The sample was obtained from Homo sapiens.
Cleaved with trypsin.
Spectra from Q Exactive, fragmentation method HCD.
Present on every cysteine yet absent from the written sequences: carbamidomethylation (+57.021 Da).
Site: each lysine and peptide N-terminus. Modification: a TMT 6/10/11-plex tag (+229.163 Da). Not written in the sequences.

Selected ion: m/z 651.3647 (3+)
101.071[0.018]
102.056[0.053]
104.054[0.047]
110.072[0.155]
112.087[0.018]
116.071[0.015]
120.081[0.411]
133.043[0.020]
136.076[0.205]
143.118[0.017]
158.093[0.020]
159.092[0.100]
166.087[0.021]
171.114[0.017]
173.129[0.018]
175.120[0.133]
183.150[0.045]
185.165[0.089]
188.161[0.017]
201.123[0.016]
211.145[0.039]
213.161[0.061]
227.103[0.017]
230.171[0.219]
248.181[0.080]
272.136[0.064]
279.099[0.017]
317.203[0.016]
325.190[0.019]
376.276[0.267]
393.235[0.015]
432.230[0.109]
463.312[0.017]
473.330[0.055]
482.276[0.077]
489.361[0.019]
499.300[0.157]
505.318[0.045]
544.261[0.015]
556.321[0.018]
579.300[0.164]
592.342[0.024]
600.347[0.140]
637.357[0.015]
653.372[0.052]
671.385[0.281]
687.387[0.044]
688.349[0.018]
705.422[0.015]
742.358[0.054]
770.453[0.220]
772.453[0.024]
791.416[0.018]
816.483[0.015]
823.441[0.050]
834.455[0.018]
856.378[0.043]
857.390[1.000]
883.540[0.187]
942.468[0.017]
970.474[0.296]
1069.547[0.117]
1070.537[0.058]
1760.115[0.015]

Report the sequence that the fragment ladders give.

At charge 3+, a precursor m/z of 651.3647 gives a neutral mass of 1951.072 Da.

y-ion ladder, read starting at the C-terminus, from H2O plus a proton (19.018):
y1 175.120: +156.102 = R
y ion 499.300: +324.180 = a gap, not read here
y ion 600.347: +101.047 = T
y ion 671.385: +71.038 = A
y ion 770.453: +99.068 = V
y ion 883.540: +113.087 = L/I
MH+ - last y ion: 1068.54 = a gap, not read here

b series, read from the N-terminus, beginning at a proton (1.007):
b1 317.203: +316.196 = S with the terminal +229.16
b2 432.230: +115.027 = D
b3 579.300: +147.070 = F
b4 742.358: +163.058 = Y
b5 857.390: +115.032 = D
b6 970.474: +113.084 = L/I
b7 1069.547: +99.073 = V

These singly charged ions give only part of the sequence: SDFYDLVLVAT[gap 324.180]R. L stands for leucine or isoleucine, which have the same mass.

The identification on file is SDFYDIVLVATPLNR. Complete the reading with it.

PLN weighs 324.180, for the gap of 324.180.
Whole peptide: calculated 1951.062 Da, measured 1951.072.

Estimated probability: 99%
Fragment ions:
112.087  Imm-R-NH3
120.081  Imm-F
136.076  Imm-Y
143.118  int. VA-CO
158.093  y1-NH3+
171.114  int. VA
175.120  y1+
183.150  int. PL-CO
185.165  int. IV-CO
211.145  int. PL
213.161  int. IV
230.171  tag ion
272.136  y2-NH3+
279.099  int. YD
317.203  b1+
325.190  int. PLN
432.230  b2+
482.276  y4-NH3+
499.300  y4+
579.300  b3+
600.347  y5+
653.372  y6-H2O+
671.385  y6+
742.358  b4+
770.453  y7+
857.390  b5+
883.540  y8+
970.474  b6+
1069.547  b7+